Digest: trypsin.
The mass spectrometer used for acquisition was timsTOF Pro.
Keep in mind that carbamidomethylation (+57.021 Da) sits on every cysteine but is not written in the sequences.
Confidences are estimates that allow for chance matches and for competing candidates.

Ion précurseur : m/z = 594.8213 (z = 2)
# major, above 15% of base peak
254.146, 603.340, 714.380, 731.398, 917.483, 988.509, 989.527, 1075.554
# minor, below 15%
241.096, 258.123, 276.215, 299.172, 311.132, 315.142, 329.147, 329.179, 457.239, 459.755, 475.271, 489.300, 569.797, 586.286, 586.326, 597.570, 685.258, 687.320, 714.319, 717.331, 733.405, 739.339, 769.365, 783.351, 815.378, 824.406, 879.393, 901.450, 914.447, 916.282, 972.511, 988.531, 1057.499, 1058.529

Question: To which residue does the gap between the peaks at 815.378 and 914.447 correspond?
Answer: The difference is 99.069, which corresponds to valine (V), residue mass 99.068.

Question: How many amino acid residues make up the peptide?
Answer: It has 10 residues.

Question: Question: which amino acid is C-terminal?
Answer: It is lysine (K).

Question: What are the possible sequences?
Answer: LSAWQNDVKK
Conf.: 0.99

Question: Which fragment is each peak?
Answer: 254.146 is b3-H2O, 258.123 is int. AW, 329.147 is int. NDV, 457.239 is int. NDVK, 489.300 is y4, 586.326 is y5-NH3, 603.340 is y5, 714.380 is y6-NH3, 731.398 is y6, 815.378 is b7, 914.447 is b8, 917.483 is y7, 988.531 is y8, 1058.529 is y9-NH3, 1075.554 is y9

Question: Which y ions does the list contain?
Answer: y4, y5, y6, y7, y8 and y9.

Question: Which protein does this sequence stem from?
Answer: GldM (gldM, Q5EGM3), residues 204 to 213; it is shared, with other genes numbering 2.